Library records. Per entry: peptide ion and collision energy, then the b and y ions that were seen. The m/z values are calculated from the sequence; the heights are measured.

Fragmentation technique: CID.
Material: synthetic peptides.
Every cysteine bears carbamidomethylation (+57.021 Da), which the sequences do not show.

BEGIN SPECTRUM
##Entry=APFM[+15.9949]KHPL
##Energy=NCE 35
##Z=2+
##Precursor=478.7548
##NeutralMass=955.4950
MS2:
169.10 <5> [b2]
229.15 <100> [y2]
247.66 <1> [y4²⁺]
316.17 <5> [b3]
321.18 <1> [y5²⁺]
364.68 <2> [b6²⁺]
366.21 <12> [y3]
413.21 <61> [b7²⁺]
463.20 <5> [b4]
494.31 <7> [y4]
591.30 <18> [b5]
641.34 <18> [y5]
728.35 <7> [b6]
788.41 <25> [y6]
825.41 <3> [b7]
885.47 <2> [y7]
END SPECTRUM

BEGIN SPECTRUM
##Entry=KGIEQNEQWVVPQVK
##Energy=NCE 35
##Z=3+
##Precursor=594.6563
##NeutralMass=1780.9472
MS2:
186.12 <1> [b2]
236.15 <1> [y4²⁺]
246.18 <1> [y2]
285.68 <3> [y5²⁺]
299.21 <2> [b3]
335.22 <5> [y6²⁺]
335.68 <5> [b6²⁺]
374.24 <1> [y3]
400.20 <12> [b7²⁺]
428.25 <31> [b4]
428.26 <31> [y7²⁺]
464.23 <18> [b8²⁺]
471.29 <70> [y4]
492.29 <11> [y8²⁺]
556.31 <7> [b5]
556.81 <7> [y9²⁺]
557.27 <100> [b9²⁺]
570.36 <70> [y5]
606.80 <46> [b10²⁺]
656.34 <61> [b11²⁺]
669.43 <77> [y6]
670.35 <35> [b6]
677.86 <3> [y11²⁺]
704.86 <1> [b12²⁺]
742.38 <2> [y12²⁺]
768.89 <3> [b13²⁺]
799.39 <11> [b7]
818.43 <15> [b14²⁺]
855.51 <33> [y7]
927.45 <24> [b8]
983.57 <2> [y8]
1112.61 <1> [y9]
1113.53 <4> [b9]
1212.60 <1> [b10]
1311.67 <1> [b11]
END SPECTRUM

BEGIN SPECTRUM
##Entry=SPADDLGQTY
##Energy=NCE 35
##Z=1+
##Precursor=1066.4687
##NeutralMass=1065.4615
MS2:
371.16 <7> [b4]
411.19 <2> [y3]
468.21 <24> [y4]
486.18 <20> [b5]
581.29 <43> [y5]
599.27 <46> [b6]
656.29 <19> [b7]
696.32 <7> [y6]
784.35 <100> [b8]
811.35 <5> [y7]
882.38 <6> [y8]
885.39 <81> [b9]
979.44 <6> [y9]
END SPECTRUM

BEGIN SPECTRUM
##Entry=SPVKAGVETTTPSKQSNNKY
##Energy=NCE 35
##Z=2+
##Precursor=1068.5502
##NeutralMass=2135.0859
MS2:
310.18 <1> [y2]
412.26 <4> [b4]
424.22 <1> [y3]
483.29 <8> [b5]
536.29 <1> [b11²⁺]
538.26 <4> [y4]
540.31 <3> [b6]
625.29 <10> [y5]
628.33 <1> [b13²⁺]
639.38 <14> [b7]
692.38 <1> [b14²⁺]
749.36 <1> [y13²⁺]
753.35 <7> [y6]
756.41 <7> [b15²⁺]
768.43 <17> [b8]
798.90 <1> [y14²⁺]
799.92 <1> [b16²⁺]
827.41 <3> [y15²⁺]
856.94 <5> [b17²⁺]
862.93 <4> [y16²⁺]
869.47 <12> [b9]
881.45 <8> [y7]
913.97 <14> [b18²⁺]
926.97 <43> [y17²⁺]
970.52 <16> [b10]
976.51 <12> [y18²⁺]
978.01 <100> [b19²⁺]
1025.03 <5> [y19²⁺]
1071.57 <8> [b11]
1166.58 <23> [y10]
1168.62 <2> [b12]
1255.65 <3> [b13]
1267.63 <16> [y11]
1368.68 <30> [y12]
1383.75 <12> [b14]
1497.72 <25> [y13]
1511.81 <9> [b15]
1596.79 <6> [y14]
1598.84 <5> [b16]
1653.81 <24> [y15]
1712.88 <4> [b17]
1724.84 <18> [y16]
1826.92 <1> [b18]
1852.94 <3> [y17]
1952.01 <1> [y18]
END SPECTRUM

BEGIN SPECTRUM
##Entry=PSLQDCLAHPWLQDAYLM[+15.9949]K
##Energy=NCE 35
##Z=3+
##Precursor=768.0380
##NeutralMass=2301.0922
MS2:
294.15 <6> [y2]
298.18 <5> [b3]
321.17 <1> [y5²⁺]
407.23 <5> [y3]
426.23 <13> [b4]
442.71 <1> [y7²⁺]
511.74 <15> [b9²⁺]
541.26 <41> [b5]
560.27 <2> [b10²⁺]
570.30 <6> [y4]
592.29 <3> [y9²⁺]
640.82 <58> [y10²⁺]
641.33 <100> [y5]
653.31 <9> [b11²⁺]
701.29 <15> [b6]
709.35 <25> [y11²⁺]
709.85 <25> [b12²⁺]
744.87 <13> [y12²⁺]
756.36 <16> [y6]
801.41 <13> [y13²⁺]
814.38 <3> [b7]
831.39 <38> [b14²⁺]
866.91 <22> [b15²⁺]
881.43 <73> [y14²⁺]
884.42 <14> [y7]
885.41 <19> [b8]
997.50 <20> [y8]
1002.97 <46> [y16²⁺]
1022.47 <67> [b9]
1119.53 <1> [b10]
1183.58 <4> [y9]
1280.63 <34> [y10]
1305.60 <1> [b11]
1417.69 <1> [y11]
1418.69 <3> [b12]
1546.75 <1> [b13]
1601.81 <1> [y13]
1661.77 <1> [b14]
1895.87 <1> [b16]
END SPECTRUM

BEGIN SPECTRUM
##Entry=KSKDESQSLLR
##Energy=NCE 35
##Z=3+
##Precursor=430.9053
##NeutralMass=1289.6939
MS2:
175.12 <36> [y1]
201.15 <24> [y3²⁺]
216.13 <13> [b2]
230.13 <11> [b4²⁺]
244.66 <7> [y4²⁺]
288.20 <38> [y2]
294.65 <4> [b5²⁺]
308.69 <9> [y5²⁺]
338.17 <9> [b6²⁺]
344.23 <10> [b3]
352.21 <20> [y6²⁺]
401.29 <33> [y3]
402.20 <34> [b7²⁺]
416.73 <27> [y7²⁺]
445.71 <5> [b8²⁺]
459.26 <9> [b4]
474.24 <5> [y8²⁺]
488.32 <100> [y4]
502.26 <22> [b9²⁺]
538.29 <13> [y9²⁺]
581.81 <65> [y10²⁺]
588.30 <10> [b5]
616.38 <16> [y5]
675.33 <5> [b6]
703.41 <12> [y6]
803.39 <1> [b7]
832.45 <5> [y7]
890.42 <1> [b8]
947.48 <5> [y8]
1075.57 <1> [y9]
1116.59 <1> [b10]
END SPECTRUM

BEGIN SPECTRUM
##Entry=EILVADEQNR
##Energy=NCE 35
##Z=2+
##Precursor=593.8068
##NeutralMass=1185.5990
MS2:
175.12 <1> [y1]
243.13 <8> [b2]
289.16 <4> [y2]
331.15 <1> [y5²⁺]
356.22 <14> [b3]
366.67 <1> [y6²⁺]
416.20 <4> [y7²⁺]
417.22 <7> [y3]
455.29 <18> [b4]
472.74 <20> [y8²⁺]
526.32 <10> [b5]
529.29 <3> [y9²⁺]
546.26 <9> [y4]
641.35 <3> [b6]
661.29 <35> [y5]
732.33 <100> [y6]
770.39 <3> [b7]
831.40 <30> [y7]
898.45 <2> [b8]
944.48 <19> [y8]
1012.49 <2> [b9]
1057.56 <1> [y9]
END SPECTRUM

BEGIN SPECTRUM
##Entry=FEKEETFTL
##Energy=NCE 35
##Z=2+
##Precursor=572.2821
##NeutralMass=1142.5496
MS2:
233.15 <38> [y2]
277.12 <23> [b2]
332.15 <1> [b5²⁺]
380.22 <9> [y3]
382.68 <1> [b6²⁺]
405.21 <6> [b3]
434.23 <1> [y7²⁺]
456.21 <6> [b7²⁺]
481.27 <10> [y4]
506.73 <100> [b8²⁺]
534.26 <7> [b4]
610.31 <3> [y5]
663.30 <25> [b5]
739.35 <5> [y6]
764.35 <25> [b6]
867.45 <49> [y7]
911.41 <67> [b7]
996.49 <3> [y8]
1012.46 <27> [b8]
END SPECTRUM

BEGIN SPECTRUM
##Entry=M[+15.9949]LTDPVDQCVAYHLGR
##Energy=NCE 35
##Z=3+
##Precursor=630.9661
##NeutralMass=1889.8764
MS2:
232.14 <2> [y2]
261.13 <18> [b2]
323.18 <1> [y5²⁺]
345.22 <10> [y3]
362.17 <5> [b3]
408.23 <1> [y7²⁺]
477.20 <10> [b4]
482.28 <8> [y4]
488.25 <7> [y8²⁺]
552.27 <9> [y9²⁺]
574.25 <8> [b5]
609.79 <99> [y10²⁺]
645.35 <5> [y5]
659.32 <3> [y11²⁺]
673.32 <3> [b6]
707.85 <62> [y12²⁺]
716.38 <9> [y6]
765.36 <41> [y13²⁺]
773.84 <2> [b13²⁺]
788.35 <4> [b7]
815.45 <4> [y7]
815.89 <100> [y14²⁺]
830.38 <6> [b14²⁺]
858.89 <6> [b15²⁺]
872.43 <9> [y15²⁺]
916.41 <2> [b8]
975.48 <3> [y8]
1076.44 <2> [b9]
1103.54 <2> [y9]
1218.57 <1> [y10]
1246.54 <1> [b11]
1409.61 <1> [b12]
END SPECTRUM

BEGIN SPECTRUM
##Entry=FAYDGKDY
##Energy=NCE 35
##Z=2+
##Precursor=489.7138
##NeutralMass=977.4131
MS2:
182.08 <3> [y1]
219.11 <35> [b2]
297.11 <2> [y2]
299.13 <1> [y5²⁺]
380.66 <11> [y6²⁺]
382.18 <8> [b3]
399.18 <2> [b7²⁺]
416.18 <1> [y7²⁺]
425.20 <1> [y3]
482.22 <10> [y4]
497.20 <4> [b4]
554.22 <1> [b5]
597.25 <27> [y5]
682.32 <2> [b6]
760.31 <100> [y6]
797.35 <8> [b7]
831.35 <8> [y7]
END SPECTRUM